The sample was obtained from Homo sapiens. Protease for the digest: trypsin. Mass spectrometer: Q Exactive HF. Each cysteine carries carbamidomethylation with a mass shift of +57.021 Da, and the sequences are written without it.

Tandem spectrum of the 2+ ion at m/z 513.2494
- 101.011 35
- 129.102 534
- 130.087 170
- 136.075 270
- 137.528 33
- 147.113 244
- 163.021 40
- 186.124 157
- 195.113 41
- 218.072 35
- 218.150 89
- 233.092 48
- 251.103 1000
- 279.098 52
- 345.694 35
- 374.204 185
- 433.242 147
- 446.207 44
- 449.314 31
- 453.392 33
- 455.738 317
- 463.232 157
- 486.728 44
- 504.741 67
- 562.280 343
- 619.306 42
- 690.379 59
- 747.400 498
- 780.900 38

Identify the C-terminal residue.
The residue is lysine (K).

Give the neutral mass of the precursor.
Applying (m/z − 1.00728) × 2 yields 1024.484 Da.

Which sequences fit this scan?
DYGKESQAK, probability 99%

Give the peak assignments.
129.102 → y1-H2O
130.087 → y1-NH3
136.075 → imm. Y
147.113 → y1
186.124 → internal-GK
218.150 → y2
251.103 → a2
279.098 → b2
345.694 → y6 2+
374.204 → y7 2+
433.242 → y4
446.207 → b4-H2O
455.738 → y8 2+
504.741 → precursor-NH3 2+
562.280 → y5
690.379 → y6
747.400 → y7

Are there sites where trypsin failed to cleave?
The enzyme failed to cut after K4, giving a count of 1.

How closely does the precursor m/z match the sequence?
Error in ppm: +1.7 (calculated m/z 513.2485).